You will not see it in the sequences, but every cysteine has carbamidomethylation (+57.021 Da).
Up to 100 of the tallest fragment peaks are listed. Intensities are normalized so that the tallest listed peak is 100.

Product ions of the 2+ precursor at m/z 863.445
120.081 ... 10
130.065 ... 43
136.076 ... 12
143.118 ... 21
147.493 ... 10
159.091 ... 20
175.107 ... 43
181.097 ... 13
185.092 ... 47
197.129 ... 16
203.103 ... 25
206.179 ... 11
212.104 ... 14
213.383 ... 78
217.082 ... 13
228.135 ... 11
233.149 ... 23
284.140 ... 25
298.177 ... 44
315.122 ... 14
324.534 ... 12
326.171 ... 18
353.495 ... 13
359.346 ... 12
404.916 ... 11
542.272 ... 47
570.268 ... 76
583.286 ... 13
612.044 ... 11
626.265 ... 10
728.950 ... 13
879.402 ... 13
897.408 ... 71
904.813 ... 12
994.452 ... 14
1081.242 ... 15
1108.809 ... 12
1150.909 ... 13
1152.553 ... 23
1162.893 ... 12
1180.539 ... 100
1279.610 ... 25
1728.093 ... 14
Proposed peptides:
* GIDFHPTEPWVLTTL | very likely, 90%
PTMs: none
Molecular formula: C82H120N18O23
Theoretical neutral mass: 1724.8774 Da
Matched intensity: 42%
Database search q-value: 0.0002
Organism: Saccharomyces cerevisiae
Measured neutral mass: 1724.875 Da
Specificity: one end was not made by the enzyme
Order not shown by the fragments: G1-H5, P6-E8, L12-T13, T14-L15
Fragment annotation: {"imm. F": 120.081, "a2+": 143.118, "imm. W": 159.091, "y2+": 233.149, "a5+": 542.272, "b5+": 570.268, "b8-H2O+": 879.402, "b8+": 897.408, "b9+": 994.452, "a10+": 1152.553, "b10+": 1180.539, "b11+": 1279.610}

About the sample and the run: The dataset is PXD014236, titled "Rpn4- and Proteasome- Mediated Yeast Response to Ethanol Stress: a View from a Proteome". In terms of species, the sample is from Saccharomyces cerevisiae. Sample details: medium: YPD. Enzymatic digestion was performed using trypsin. Acquisition instrument: Q Exactive HF.